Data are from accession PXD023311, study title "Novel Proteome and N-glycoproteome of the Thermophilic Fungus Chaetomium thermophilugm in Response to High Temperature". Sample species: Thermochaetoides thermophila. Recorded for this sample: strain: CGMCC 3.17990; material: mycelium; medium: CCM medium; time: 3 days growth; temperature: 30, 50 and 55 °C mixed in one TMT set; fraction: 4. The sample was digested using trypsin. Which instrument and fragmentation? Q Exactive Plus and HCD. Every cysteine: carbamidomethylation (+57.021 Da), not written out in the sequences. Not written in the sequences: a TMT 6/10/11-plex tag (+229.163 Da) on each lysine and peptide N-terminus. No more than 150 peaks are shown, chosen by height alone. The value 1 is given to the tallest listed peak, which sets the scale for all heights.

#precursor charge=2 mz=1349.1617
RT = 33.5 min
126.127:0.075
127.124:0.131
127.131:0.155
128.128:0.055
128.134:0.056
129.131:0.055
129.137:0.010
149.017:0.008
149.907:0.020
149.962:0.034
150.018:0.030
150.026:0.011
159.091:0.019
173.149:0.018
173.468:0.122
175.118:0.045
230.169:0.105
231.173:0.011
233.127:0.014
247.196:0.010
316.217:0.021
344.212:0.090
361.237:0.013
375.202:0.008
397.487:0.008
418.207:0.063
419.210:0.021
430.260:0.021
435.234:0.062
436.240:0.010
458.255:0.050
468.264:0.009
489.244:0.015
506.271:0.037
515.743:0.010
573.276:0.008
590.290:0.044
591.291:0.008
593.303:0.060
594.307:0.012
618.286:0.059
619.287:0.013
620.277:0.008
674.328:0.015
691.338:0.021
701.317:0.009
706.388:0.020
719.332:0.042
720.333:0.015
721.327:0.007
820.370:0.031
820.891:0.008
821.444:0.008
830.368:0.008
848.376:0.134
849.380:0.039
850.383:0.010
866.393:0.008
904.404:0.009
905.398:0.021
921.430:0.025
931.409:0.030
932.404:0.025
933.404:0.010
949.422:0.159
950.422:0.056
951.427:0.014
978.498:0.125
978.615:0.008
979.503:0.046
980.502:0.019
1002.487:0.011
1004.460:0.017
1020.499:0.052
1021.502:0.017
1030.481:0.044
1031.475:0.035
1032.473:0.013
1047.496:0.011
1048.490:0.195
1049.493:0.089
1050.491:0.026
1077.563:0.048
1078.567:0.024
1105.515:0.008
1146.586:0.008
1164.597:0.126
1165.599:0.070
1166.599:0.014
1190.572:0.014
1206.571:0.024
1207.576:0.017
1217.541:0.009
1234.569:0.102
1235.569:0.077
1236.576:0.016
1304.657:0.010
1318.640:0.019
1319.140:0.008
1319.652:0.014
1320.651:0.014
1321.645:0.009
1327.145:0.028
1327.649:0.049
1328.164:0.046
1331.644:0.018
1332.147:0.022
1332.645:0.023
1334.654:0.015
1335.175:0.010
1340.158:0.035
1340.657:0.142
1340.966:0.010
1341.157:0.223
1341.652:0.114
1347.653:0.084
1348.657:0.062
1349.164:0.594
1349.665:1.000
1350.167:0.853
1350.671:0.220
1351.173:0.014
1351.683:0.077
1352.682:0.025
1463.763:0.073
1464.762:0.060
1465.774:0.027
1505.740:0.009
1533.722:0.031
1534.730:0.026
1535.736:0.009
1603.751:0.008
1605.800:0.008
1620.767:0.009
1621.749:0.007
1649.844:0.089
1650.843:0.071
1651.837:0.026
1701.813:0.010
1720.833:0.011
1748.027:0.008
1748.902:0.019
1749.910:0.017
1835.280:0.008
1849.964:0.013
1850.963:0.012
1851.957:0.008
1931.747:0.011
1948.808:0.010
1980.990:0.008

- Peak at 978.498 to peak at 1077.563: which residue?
  A difference of 99.065 is observed; it matches valine (V), residue mass 99.068.

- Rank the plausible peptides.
  #1 NNCTETVWLWSVGTNISAPYR: 99%

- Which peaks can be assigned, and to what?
    126.13 reporter ion
  127.12 reporter ion
  127.13 reporter ion
  128.13 reporter ion
  128.13 reporter ion
  129.13 reporter ion
  129.14 reporter ion
  159.09 immonium W
  175.12 y1
  230.17 intact tag
  231.17 intact tag isotope
  316.22 a1
  344.21 b1
  418.21 y3-NH3
  419.21 y3-NH3 isotope
  430.26 a2
  435.23 y3
  436.24 y3 isotope
  458.26 b2
  489.24 y4-NH3
  506.27 y4
  573.28 internal WLWS
  590.29 a3
  591.29 a3 isotope
  593.30 y5
  594.31 y5 isotope
  618.29 b3
  619.29 b3 isotope
  691.34 a4
  701.32 b4-H2O
  706.39 y6
  719.33 b4
  720.33 b4 isotope
  830.37 b5-H2O
  848.38 b5
  849.38 b5 isotope
  850.38 b5 2nd isotope
  921.43 a6
  931.41 b6-H2O
  949.42 b6
  950.42 b6 isotope
  951.43 b6 2nd isotope
  978.50 y9
  979.50 y9 isotope
  980.50 y9 2nd isotope
  1020.50 a7
  1021.50 a7 isotope
  1030.48 b7-H2O
  1031.48 b7-H2O isotope
  1032.47 b7-H2O 2nd isotope
  1048.49 b7
  1049.49 b7 isotope
  1050.49 b7 2nd isotope
  1077.56 y10
  1078.57 y10 isotope
  1146.59 y11-H2O
  1164.60 y11
  1165.60 y11 isotope
  1166.60 y11 2nd isotope
  1206.57 a8
  1207.58 a8 isotope
  1217.54 b8-NH3
  1234.57 b8
  1235.57 b8 isotope
  1236.58 b8 2nd isotope
  1340.16 precursor-H2O 2+
  1340.66 precursor-NH3 2+
  1341.16 precursor-NH3 2+ isotope
  1341.65 precursor-NH3 2+ 2nd isotope
  1349.16 precursor 2+
  1349.67 precursor 2+ isotope
  1350.17 precursor 2+ 2nd isotope
  1350.67 precursor 2+ 3rd isotope
  1463.76 y13
  1464.76 y13 isotope
  1465.77 y13 2nd isotope
  1505.74 a10
  1533.72 b10
  1534.73 b10 isotope
  1535.74 b10 2nd isotope
  1603.75 b11-NH3
  1620.77 b11
  1649.84 y14
  1650.84 y14 isotope
  1651.84 y14 2nd isotope
  1701.81 b12-H2O
  1748.90 y15
  1749.91 y15 isotope
  1849.96 y16
  1850.96 y16 isotope
  1851.96 y16 2nd isotope

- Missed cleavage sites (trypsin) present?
  No missed sites.